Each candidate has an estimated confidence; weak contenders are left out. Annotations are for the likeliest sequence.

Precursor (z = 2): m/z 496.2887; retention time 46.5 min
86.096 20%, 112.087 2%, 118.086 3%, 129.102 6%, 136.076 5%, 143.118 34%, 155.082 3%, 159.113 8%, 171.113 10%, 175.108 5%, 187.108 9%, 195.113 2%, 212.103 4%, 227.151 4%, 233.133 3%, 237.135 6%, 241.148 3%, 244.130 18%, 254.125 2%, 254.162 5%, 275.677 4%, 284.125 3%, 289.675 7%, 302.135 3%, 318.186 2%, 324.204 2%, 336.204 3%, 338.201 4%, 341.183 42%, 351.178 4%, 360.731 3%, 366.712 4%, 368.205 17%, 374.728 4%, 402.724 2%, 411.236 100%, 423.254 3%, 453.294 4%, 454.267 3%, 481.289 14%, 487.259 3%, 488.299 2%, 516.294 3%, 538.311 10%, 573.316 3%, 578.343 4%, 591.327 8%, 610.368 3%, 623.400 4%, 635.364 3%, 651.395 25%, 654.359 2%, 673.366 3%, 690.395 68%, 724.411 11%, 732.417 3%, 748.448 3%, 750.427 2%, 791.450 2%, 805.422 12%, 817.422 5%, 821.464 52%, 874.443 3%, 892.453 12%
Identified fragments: 244.130 y3 +PGA | 341.183 y4 +P | 454.267 y5 +L | 610.368 y6 +R | 724.411 y7 +N | 821.464 y8 +P | 411.236 y8(2+) | 171.113 b2 +GL | 538.311 b5 +PNR | 651.395 b6 +L | 748.448 b7 +P | 374.728 b7(2+) | 423.254 b8(2+) +P | 402.724 y8-NH3(2+) | 143.118 a2 | 623.400 a6 | 155.082 int. PG | 195.113 int. PP | 212.103 int. PN | 368.205 int. PNR | 481.289 int. LPNR | 578.343 int. PNRLP | 86.096 imm(L/I) | 112.087 imm(R-NH3)
Interpretation: GLPNRLPPGA
Conf.: 99%
Modified residues: none | Calculated monoisotopic mass: 990.5611 Da | Explained intensity: 62% | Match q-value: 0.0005 | Protein match: Proteasome inhibitor PI31 subunit (PSMF1, Q92530) | Protein's organism: Homo sapiens | Observed mass: 990.563 Da | Order not fixed by the main ion series: G1-L2, G9-A10
Likely interfering peptide: VSDPRVYGV/2 at m/z 496.26, with 118.086 y1 | 175.108 y2 | 187.108 b2 | 302.135 b3 | 654.359 b6 | 690.395 y6 | 805.422 y7 | 817.422 b7 | 874.443 b8 | 892.453 y8

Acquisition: The sample was obtained from Homo sapiens. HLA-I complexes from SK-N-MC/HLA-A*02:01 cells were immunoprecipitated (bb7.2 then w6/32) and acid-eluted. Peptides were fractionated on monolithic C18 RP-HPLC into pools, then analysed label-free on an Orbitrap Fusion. Conditions of this sample: run type: fraction series; strain: SK-N-MC expressing HLA-A*02:01; material: cells; health: Ewing sarcoma; treatment: interferon gamma; dose: 100 IU/mL; time: 24 h; extract: HLA class I peptides (bb7.2 immunoprecipitation); fraction: 4. The analysis was done without digesting the sample with a protease. Tandem mass spectra were obtained on Orbitrap Fusion by means of HCD fragmentation.